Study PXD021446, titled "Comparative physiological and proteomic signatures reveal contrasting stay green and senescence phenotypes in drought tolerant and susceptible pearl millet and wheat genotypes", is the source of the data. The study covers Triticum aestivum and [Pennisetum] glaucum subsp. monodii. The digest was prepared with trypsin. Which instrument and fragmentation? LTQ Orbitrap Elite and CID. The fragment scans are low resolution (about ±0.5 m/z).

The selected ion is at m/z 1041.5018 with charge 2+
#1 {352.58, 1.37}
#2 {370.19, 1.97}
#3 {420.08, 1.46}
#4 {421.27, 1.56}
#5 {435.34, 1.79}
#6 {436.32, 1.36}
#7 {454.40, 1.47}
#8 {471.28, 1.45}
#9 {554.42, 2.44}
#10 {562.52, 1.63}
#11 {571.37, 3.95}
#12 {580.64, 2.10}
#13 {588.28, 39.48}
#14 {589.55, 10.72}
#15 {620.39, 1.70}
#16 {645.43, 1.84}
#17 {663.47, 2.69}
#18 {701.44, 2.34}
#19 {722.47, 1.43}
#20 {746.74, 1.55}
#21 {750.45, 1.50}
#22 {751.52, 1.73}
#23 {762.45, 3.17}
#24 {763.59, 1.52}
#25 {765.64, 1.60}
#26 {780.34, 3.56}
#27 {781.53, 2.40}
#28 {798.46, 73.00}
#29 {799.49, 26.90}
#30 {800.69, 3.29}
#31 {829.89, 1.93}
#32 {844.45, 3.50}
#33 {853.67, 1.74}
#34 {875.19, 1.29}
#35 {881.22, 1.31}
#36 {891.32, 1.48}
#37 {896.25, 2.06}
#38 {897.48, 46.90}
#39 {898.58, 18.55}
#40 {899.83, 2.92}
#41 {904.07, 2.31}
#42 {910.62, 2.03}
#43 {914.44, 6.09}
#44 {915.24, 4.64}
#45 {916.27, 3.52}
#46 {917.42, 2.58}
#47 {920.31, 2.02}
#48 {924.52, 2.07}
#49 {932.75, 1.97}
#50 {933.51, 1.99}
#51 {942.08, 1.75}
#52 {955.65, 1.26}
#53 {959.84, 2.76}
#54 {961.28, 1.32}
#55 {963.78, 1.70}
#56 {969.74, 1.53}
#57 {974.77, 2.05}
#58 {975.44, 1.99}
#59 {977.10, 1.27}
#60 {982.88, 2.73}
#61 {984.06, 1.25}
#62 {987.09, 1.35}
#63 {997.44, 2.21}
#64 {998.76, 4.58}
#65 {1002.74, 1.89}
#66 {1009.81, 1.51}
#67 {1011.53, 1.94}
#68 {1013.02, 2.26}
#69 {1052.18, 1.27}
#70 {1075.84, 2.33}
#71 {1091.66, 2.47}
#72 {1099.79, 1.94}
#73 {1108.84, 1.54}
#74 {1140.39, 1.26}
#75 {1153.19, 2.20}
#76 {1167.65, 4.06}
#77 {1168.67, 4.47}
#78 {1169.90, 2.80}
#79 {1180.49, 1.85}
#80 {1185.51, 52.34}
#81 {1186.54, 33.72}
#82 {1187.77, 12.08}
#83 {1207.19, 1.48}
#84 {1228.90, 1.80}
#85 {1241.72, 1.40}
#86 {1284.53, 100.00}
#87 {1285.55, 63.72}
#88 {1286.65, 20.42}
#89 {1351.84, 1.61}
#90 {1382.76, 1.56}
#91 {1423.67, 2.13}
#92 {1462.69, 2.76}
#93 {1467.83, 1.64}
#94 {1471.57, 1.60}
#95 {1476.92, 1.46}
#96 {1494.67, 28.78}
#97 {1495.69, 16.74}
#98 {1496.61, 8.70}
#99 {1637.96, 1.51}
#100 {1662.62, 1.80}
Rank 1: HYFGDFFDGVVPLPANSTV, 99%
Chemical formula: C99H136N22O28
Calculated mass: 2080.9894 Da
Precursor error: -0.2 ppm
Share of listed intensity explained: 72%
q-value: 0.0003
Observed mass: 2080.989 Da
Order taken from the database: H1-D5, D8-V10, P14-V19
Assigned peaks:
571.37 y6-NH3
588.28 y6
701.44 y7
780.34 y8-H2O
798.46 y8
799.49 y8 iso1
896.25 b7-H2O
897.48 y9
898.58 y9 iso1
914.44 b7
1168.67 y12
1185.51 b10
1186.54 b10 iso1
1284.53 b11
1285.55 b11 iso1
1462.69 y14
1494.67 b13
1495.69 b13 iso1